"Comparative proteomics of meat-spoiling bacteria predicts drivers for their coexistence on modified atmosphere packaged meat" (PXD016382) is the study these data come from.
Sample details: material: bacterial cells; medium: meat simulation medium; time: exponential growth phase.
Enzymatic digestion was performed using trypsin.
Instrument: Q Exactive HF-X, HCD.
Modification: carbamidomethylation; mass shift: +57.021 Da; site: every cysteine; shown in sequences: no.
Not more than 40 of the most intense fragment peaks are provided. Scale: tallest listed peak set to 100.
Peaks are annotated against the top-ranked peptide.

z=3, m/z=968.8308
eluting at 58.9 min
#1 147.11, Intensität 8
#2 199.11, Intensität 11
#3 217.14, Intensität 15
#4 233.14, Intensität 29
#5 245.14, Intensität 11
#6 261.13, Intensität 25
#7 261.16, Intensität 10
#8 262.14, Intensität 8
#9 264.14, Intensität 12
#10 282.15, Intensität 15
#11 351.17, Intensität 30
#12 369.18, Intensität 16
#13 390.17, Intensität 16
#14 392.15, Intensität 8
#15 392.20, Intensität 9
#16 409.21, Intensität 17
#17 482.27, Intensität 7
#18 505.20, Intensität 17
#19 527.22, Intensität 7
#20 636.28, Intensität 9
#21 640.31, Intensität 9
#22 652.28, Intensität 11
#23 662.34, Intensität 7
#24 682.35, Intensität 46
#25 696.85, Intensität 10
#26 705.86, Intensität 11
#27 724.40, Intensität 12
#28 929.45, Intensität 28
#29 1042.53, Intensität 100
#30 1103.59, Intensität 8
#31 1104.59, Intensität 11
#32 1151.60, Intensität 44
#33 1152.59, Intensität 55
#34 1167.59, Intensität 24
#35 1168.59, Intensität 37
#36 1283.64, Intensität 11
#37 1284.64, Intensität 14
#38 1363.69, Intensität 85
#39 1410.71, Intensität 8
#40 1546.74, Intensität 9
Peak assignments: y1 147.11; int PT 199.11; y3 409.21; int PDGQE 527.22; int PDGQEI 640.31; b12-H2O++ 662.34; y12++ 682.35; b13-H2O++ 705.86; y6 724.40; b8 929.45; b9 1042.53; y12 1363.69; b13-H2O 1410.71
Suggested sequence: VYAHLDTEIPTTSLPDGQEITTIFDK
Confidence in the match: 90%
Runners-up: none
Mods: none
Theoretical neutral mass: 2903.4440 Da
Precursor mass error: +9.1 ppm
Bond coverage: 6 of 25
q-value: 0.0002
Protein's organism: Carnobacterium maltaromaticum
Measured neutral mass: 2903.471 Da
Order not fixed by the main ion series: V1-E8, P10-L14, P15-I20, T21-I23, F24-D25
Looks chimeric with: M(ox)LEDFMPIYDATVMNK/2 at m/z 967.45, with b2 261.13; y2 261.16; b3 390.17; y3 392.20; b4 505.20; b5 652.28; y10 1151.60